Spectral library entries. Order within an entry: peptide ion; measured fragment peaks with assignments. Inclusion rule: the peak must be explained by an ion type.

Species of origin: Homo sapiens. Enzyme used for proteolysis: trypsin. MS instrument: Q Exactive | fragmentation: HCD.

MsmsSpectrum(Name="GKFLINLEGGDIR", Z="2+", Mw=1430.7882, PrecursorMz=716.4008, peakList={1246.6766: (41, "y11"), 1144.5961: (10, "b11"), 1099.6090: (49, "y10"), 986.5237: (82, "y9"), 873.4403: (100, "y8"), 856.4146: (8, "y8-17"), 759.3974: (26, "y7"), 656.3779: (3, "b6-17"), 646.3140: (30, "y6"), 559.3587: (14, "b5"), 531.3651: (9, "a5"), 517.2721: (25, "y5"), 446.2755: (30, "b4"), 418.2806: (11, "a4"), 389.2537: (4, "int(KFL)"), 374.2423: (4, "int(FLI)"), 341.2173: (4, "int(LIN)"), 333.1916: (25, "b3"), 315.1813: (21, "b3-18"), 305.1967: (3, "a3"), 288.2025: (93, "y2"), 261.1594: (13, "int(FL)"), 233.1647: (9, "int(FL-28)"), 228.1338: (3, "int(IN)"), 186.1235: (37, "b2"), 175.1188: (12, "y1"), 169.0967: (4, "b2-17"), 120.0807: (11, "F immonium"), 102.0552: (7, "E immonium")})
Estimated confidence: 99%

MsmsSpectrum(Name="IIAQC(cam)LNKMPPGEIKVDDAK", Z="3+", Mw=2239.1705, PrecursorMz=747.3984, peakList={1299.6569: (18, "y12"), 1168.6179: (100, "y11"), 1150.6158: (15, "y11-18"), 1072.5631: (62, "b9"), 1071.5656: (51, "y10"), 1054.5504: (10, "b9-18"), 1007.5067: (46, "y18^2+"), 974.5153: (18, "y9"), 963.4788: (9, "y17-17^2+"), 907.9564: (12, "y16^2+"), 813.4237: (10, "b7"), 788.4489: (9, "y7"), 675.3655: (12, "y6"), 586.3022: (9, "b5"), 584.8127: (73, "y11^2+"), 547.2723: (10, "y5"), 536.2855: (18, "y10^2+"), 360.1328: (9, "int(AQC(cam))"), 298.2124: (10, "b3"), 243.1451: (5, "int(NK)"), 227.1750: (48, "b2"), 218.1496: (44, "y2"), 201.1228: (9, "y2-17"), 200.1028: (10, "int(AQ)"), 199.1802: (85, "a2"), 147.1125: (33, "y1"), 130.0859: (15, "y1-17"), 129.1021: (71, "y1-18"), 104.0529: (9, "M immonium"), 101.0712: (8, "Q immonium")})
Estimated confidence: 99%

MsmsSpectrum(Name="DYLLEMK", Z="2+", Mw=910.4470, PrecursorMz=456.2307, peakList={633.3622: (39, "y5"), 520.2790: (27, "y4"), 407.1952: (11, "y3"), 392.1805: (2, "b3"), 389.1844: (16, "y3-18"), 374.1735: (1, "b3-18"), 356.2169: (12, "int(LLE)"), 279.0970: (19, "b2"), 278.1528: (32, "y2"), 277.1538: (1, "int(YL)"), 261.0870: (3, "b2-18"), 260.1424: (3, "y2-18"), 251.1021: (100, "a2"), 249.1595: (3, "int(YL-28)"), 243.1336: (8, "int(LE)"), 227.1750: (10, "int(LL)"), 215.1385: (2, "int(LE-28)"), 199.1803: (6, "int(LL-28)"), 147.1125: (13, "y1"), 136.0755: (21, "Y immonium"), 130.0860: (6, "y1-17"), 129.1020: (18, "y1-18"), 104.0530: (2, "M immonium")})
Estimated confidence: 98%

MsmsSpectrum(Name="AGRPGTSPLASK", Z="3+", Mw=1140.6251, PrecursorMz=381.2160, peakList={627.3206: (48, "b7"), 609.3096: (43, "b7-18"), 602.3510: (15, "y6"), 599.3248: (47, "a7"), 540.2880: (33, "b6"), 535.8000: (25, "y11^2+"), 522.2778: (64, "b6-18"), 515.3184: (100, "y5"), 512.2932: (20, "a6"), 497.3066: (11, "y5-18"), 439.2410: (28, "b5"), 418.2656: (65, "y4"), 369.2119: (22, "int(SPLA)"), 305.1814: (96, "y3"), 305.1587: (22, "b7-18^2+"), 287.1711: (11, "y3-18"), 285.1669: (38, "b3"), 282.1810: (27, "int(PLA)"), 261.6424: (12, "b6-18^2+"), 258.1628: (82, "y5^2+"), 234.1447: (71, "y2"), 216.1341: (19, "y2-18"), 211.1440: (42, "int(PL)"), 183.1491: (44, "int(PL-28)"), 155.0811: (11, "int(PG)"), 147.1126: (62, "y1"), 130.0862: (38, "y1-17"), 129.1022: (89, "y1-18"), 112.0870: (14, "R-17 immonium")})
Estimated confidence: 99%

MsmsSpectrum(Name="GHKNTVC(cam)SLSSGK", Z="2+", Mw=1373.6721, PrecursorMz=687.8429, peakList={1180.5963: (50, "y11"), 1163.5719: (6, "y11-17"), 1084.5177: (5, "b10"), 1052.5010: (69, "y10"), 1035.4792: (8, "y10-17"), 1034.4900: (6, "y10-18"), 997.4823: (5, "b9"), 938.4589: (23, "y9"), 837.4099: (17, "y8"), 738.3419: (25, "y7"), 679.3295: (17, "p-17^2+"), 678.8377: (11, "p-18^2+"), 659.3300: (9, "y12^2+"), 637.3397: (9, "b6"), 619.3245: (3, "b6-18"), 590.8015: (20, "y11^2+"), 582.2851: (3, "y11-17^2+"), 578.3126: (13, "y6"), 538.2687: (4, "b5"), 491.2822: (7, "y5"), 437.2256: (8, "b4"), 378.1975: (24, "y4"), 323.1822: (13, "b3"), 291.1657: (20, "y3"), 204.1340: (13, "y2"), 195.0874: (100, "b2"), 186.1235: (4, "y2-18"), 167.0925: (26, "a2"), 147.1125: (13, "y1"), 130.0859: (5, "y1-17"), 129.1021: (33, "y1-18"), 110.0713: (8, "H immonium")})
Estimated confidence: 99%

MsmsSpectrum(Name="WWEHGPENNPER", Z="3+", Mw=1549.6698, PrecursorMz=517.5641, peakList={912.4153: (92, "y8"), 855.3940: (50, "y7"), 758.3416: (13, "y6"), 682.8008: (15, "y11^2+"), 674.2883: (15, "y11-17^2+"), 629.2994: (31, "y5"), 525.2407: (54, "y9^2+"), 515.2544: (23, "y4"), 401.2137: (74, "y3"), 175.1189: (35, "y1"), 159.0915: (100, "W immonium"), 110.0714: (57, "H immonium"), 102.0552: (25, "E immonium")})
Estimated confidence: 99%